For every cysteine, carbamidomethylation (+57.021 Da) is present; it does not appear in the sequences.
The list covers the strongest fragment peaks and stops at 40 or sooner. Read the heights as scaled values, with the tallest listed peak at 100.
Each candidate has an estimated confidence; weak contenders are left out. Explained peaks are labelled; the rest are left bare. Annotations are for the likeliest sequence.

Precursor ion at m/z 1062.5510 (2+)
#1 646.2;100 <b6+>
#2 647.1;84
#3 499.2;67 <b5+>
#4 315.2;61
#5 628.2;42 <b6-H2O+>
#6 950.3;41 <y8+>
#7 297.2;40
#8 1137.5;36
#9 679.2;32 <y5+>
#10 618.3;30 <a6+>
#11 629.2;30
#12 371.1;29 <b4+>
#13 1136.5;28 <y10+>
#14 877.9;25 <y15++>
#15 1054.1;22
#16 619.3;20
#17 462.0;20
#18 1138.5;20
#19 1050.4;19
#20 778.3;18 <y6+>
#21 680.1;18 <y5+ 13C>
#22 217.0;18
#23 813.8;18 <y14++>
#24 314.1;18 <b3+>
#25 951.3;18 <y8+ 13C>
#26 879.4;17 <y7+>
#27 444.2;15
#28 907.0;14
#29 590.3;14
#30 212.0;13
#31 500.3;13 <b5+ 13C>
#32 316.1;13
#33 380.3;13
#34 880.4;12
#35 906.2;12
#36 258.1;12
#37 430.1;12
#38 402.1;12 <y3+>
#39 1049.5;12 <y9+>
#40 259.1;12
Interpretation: ALEGKFPNMSVATVYNNLR, high, 99%
Chemical formula: C94H150N26O28S | Mass error: +1.9 ppm | Bond coverage: 11 of 18 | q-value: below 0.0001 | Source protein: Peroxide operon regulator (perR, P71086) | Taxon: Bacillus subtilis

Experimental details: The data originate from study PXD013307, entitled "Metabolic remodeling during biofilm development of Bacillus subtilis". Sample from Bacillus subtilis subsp. subtilis NCIB 3610 = ATCC 6051 = DSM 10. Conditions of this sample: strain: NCIB 3610; material: pellicle biofilm cells; time: 28 h. The digestion used trypsin. MS2 fragmentation method: HCD. Fragment m/z values are accurate only to about 0.5.